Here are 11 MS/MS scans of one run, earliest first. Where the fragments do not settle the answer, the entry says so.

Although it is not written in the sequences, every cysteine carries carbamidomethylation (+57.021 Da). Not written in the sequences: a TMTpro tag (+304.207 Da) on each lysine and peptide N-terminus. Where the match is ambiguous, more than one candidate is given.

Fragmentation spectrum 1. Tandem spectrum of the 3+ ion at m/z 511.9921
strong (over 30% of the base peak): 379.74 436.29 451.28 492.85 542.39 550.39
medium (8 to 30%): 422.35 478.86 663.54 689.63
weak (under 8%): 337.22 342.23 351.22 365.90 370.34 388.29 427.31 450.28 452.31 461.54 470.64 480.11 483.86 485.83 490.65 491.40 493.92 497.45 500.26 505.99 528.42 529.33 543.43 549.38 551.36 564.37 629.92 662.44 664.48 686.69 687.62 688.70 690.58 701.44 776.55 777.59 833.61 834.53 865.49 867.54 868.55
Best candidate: TGTHGLLVK
Estimated confidence: fairly confident
Ions assigned:
351.22: b4++
379.74: b5++
436.29: b6++
451.28: y1
452.31: y1 isotope
485.83: y6++
492.85: b7++
542.39: b8++
550.39: y2
551.36: y2 isotope
564.37: b3
663.54: y3
664.48: y3 isotope
701.44: b4
776.55: y4
777.59: y4 isotope
833.61: y5
834.53: y5 isotope

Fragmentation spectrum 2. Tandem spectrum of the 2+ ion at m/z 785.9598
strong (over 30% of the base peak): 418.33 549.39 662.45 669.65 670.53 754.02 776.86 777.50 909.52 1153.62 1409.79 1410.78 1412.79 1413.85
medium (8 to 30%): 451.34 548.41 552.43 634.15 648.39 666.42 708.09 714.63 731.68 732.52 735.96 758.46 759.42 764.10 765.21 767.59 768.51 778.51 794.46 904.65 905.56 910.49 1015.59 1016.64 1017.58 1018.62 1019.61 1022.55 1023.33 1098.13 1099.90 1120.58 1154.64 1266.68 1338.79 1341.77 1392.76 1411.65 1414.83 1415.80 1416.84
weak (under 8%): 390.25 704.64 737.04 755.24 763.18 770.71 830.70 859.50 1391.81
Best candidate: unidentified

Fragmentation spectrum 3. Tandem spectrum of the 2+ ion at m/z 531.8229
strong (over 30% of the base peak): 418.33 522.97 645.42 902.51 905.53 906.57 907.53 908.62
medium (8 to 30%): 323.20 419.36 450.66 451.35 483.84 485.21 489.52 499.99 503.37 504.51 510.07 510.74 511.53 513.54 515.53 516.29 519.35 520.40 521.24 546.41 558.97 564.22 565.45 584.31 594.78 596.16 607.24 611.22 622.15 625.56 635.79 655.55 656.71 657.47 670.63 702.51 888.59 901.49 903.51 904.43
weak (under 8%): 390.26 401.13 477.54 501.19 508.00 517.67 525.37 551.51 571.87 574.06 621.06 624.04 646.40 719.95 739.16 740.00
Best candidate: LAGGVWR
Estimated confidence: doubtful
Alternative assignments: LAGVGWR [doubtful]
Ions assigned, taking the likeliest candidate:
323.20: y6++
390.26: a1
418.33: b1
419.36: b1 isotope
489.52: b2
522.97: parent-H2O++
546.41: b3
645.42: y6
646.40: y6 isotope
702.51: b5
888.59: b6

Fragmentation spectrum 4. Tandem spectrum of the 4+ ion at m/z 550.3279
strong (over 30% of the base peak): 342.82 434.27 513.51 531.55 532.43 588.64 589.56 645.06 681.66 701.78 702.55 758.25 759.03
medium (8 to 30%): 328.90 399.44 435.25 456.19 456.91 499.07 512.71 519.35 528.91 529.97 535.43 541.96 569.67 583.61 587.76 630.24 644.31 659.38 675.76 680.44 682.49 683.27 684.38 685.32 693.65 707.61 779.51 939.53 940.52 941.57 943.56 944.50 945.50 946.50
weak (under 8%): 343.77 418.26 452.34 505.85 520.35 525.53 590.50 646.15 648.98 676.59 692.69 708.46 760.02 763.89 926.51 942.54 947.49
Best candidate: ELHINLIPNKQDR
Estimated confidence: fairly confident
Ions assigned:
342.82: b3++
399.44: b4++
418.26: y3
434.27: b1
435.25: b1 isotope
456.19: b5++
505.85: y10+++
512.71: b6++
519.35: a2
531.55: y6++
569.67: b7++
587.76: y7++
644.31: y8++
684.38: b3
701.78: y9++
758.25: y10++
779.51: b4-H2O

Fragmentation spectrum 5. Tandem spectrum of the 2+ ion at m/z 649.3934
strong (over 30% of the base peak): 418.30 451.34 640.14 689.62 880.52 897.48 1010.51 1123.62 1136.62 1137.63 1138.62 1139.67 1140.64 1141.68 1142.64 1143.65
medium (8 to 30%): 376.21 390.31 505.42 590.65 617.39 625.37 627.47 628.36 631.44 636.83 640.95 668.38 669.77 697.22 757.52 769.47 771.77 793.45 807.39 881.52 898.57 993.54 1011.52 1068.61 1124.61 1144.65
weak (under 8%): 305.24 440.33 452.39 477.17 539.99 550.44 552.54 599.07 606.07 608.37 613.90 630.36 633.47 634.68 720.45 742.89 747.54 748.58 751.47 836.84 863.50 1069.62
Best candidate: LSYTQLLR
Estimated confidence: fairly confident
Ions assigned:
390.31: a1
418.30: b1
505.42: b2
630.36: y5
640.14: parent-H2O++
668.38: b3
751.47: b4-H2O
769.47: b4
793.45: y6
863.50: y7-NH3
880.52: y7
881.52: y7 isotope
897.48: b5
898.57: b5 isotope
993.54: b6-NH3
1010.51: b6
1011.52: b6 isotope
1123.62: b7
1124.61: b7 isotope

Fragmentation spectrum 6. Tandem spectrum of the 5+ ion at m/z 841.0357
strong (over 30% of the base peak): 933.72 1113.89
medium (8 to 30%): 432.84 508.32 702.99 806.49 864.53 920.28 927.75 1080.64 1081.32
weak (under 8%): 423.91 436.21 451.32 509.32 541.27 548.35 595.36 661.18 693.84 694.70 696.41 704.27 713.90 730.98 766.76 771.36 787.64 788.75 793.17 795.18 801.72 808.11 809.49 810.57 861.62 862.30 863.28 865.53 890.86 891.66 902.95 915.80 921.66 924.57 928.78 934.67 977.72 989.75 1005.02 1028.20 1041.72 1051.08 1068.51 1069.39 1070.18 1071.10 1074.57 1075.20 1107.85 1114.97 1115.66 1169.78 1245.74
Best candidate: unidentified

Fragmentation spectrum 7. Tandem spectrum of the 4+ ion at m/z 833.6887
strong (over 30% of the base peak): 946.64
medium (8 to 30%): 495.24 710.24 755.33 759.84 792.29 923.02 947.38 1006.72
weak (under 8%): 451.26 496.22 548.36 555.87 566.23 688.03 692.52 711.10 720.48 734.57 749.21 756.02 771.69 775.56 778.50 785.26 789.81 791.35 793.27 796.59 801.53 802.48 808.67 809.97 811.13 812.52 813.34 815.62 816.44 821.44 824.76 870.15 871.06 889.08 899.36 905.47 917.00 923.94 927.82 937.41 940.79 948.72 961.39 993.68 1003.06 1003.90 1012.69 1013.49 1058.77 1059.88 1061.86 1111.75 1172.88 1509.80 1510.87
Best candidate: unassigned

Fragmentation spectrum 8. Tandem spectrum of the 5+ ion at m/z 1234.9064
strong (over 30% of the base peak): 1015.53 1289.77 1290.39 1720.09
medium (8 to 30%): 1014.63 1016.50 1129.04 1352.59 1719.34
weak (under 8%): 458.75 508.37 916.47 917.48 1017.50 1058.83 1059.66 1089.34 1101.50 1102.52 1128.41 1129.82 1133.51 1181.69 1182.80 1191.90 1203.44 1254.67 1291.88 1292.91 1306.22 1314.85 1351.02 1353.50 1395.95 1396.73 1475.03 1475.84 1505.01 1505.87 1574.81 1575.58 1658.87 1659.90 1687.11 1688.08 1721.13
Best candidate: none found

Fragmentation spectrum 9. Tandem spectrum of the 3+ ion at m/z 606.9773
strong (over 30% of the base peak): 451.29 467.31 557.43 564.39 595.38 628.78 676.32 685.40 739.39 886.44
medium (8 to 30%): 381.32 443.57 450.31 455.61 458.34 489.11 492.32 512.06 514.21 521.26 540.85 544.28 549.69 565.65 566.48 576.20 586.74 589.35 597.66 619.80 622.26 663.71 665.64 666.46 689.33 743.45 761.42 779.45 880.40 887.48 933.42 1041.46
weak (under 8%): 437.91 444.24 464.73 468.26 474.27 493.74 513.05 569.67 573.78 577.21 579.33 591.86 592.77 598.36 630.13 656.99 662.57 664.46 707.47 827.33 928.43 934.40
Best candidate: YEAAFPFLSPCGR
Estimated confidence: confident
Ions assigned:
458.34: y8-H2O++
467.31: y8++
468.26: b1
489.11: y4
492.32: b6++
540.85: y9++
576.20: y5
577.21: y5 isotope
579.33: b2-H2O
622.26: b8++
656.99: b9-H2O++
676.32: y12++
689.33: y6
739.39: b4
886.44: b5
887.48: b5 isotope
933.42: y8
934.40: y8 isotope

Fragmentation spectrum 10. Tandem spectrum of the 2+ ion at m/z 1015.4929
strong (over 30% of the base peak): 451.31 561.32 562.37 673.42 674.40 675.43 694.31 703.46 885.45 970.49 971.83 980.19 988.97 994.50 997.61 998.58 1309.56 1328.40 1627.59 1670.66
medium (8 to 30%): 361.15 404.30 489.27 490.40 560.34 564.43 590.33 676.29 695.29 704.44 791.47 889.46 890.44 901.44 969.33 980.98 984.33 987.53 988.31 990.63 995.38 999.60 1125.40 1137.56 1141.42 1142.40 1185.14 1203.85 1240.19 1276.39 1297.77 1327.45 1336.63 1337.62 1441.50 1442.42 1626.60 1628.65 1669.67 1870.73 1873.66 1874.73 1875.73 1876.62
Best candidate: VWLWTACDFADGER
Estimated confidence: fairly confident
Ions assigned:
361.15: y3
404.30: b1
590.33: b2
675.43: a3
694.31: y6
695.29: y6 isotope
703.46: b3
704.44: b3 isotope
889.46: b4
969.33: y8
990.63: b5
1141.42: y10
1142.40: y10 isotope
1327.45: y11
1336.63: b8
1626.60: y13
1669.67: b11

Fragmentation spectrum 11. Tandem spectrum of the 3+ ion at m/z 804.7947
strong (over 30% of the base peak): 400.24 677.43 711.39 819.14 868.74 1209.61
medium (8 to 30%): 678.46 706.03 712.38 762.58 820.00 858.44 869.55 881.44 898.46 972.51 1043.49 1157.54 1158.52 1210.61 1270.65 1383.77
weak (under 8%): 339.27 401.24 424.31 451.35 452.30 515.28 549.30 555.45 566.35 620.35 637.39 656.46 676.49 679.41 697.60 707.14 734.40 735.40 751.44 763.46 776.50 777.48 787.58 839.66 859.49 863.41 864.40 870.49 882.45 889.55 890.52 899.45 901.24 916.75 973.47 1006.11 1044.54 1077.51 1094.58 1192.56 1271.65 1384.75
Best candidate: CLVGEFVSDVLLVPEK
Estimated confidence: fairly confident
Ions assigned:
451.35: y1
656.46: b9++
677.43: y3 or b3
706.03: b10++
734.40: b4
735.40: b4 isotope
762.58: b11++
776.50: y4
777.48: y4 isotope
819.14: b12++
863.41: b5
868.74: y13++ or b13++
889.55: y5
972.51: b15-H2O++

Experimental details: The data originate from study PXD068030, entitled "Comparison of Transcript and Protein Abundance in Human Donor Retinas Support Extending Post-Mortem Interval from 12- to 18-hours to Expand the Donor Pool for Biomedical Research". Sampled organism(s): Homo sapiens. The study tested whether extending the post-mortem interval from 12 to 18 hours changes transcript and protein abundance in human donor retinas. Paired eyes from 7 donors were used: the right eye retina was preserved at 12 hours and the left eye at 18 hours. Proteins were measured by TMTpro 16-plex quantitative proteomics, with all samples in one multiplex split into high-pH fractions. The sample: material: retina (macular punch inferior to fovea); mixed in multiplex: post-mortem interval 12 h and 18 h, 7 donors; fraction: high pH fraction 31% acetonitrile. The peptides result from digestion with trypsin. Spectra were acquired by CID fragmentation; the instrument was Orbitrap Eclipse. Fragments were measured at unit resolution, so match them within 0.5 m/z.